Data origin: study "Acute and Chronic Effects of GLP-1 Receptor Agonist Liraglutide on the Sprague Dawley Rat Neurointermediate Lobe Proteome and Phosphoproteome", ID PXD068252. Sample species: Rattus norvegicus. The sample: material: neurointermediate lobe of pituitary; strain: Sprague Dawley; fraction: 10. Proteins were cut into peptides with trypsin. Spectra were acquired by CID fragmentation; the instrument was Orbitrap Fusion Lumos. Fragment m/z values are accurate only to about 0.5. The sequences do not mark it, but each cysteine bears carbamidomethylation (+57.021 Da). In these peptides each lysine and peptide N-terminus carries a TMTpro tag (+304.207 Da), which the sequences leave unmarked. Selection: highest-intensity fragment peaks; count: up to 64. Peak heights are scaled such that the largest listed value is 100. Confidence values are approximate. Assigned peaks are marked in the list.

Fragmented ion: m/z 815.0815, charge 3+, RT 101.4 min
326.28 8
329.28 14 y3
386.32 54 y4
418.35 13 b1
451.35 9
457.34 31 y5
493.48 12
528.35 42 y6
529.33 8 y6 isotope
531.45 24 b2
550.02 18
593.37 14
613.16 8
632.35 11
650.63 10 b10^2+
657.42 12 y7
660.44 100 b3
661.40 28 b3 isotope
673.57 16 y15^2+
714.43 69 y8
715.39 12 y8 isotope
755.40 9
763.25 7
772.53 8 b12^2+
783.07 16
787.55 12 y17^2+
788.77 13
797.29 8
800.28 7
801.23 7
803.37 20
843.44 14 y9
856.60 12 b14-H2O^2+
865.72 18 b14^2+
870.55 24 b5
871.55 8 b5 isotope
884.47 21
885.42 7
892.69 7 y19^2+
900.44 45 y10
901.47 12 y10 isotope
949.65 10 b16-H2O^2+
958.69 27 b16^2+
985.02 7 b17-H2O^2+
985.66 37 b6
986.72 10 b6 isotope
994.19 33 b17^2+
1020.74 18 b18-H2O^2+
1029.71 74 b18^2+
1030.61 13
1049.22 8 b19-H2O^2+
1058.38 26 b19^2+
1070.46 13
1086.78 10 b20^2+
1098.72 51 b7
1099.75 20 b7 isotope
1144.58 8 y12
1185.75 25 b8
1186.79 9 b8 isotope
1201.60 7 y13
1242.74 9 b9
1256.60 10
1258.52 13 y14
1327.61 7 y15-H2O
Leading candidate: LLEPLDLSGGDEGEGEAAGGPR (99%)
PTMs: only the fixed ones; Chemical formula: C97[13C]7H168N26[15N]2O39; Mass error: +1.1 ppm; Share of listed intensity explained: 81%; Bonds covered: 18 of 21; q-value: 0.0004; Observed mass: 2442.223 Da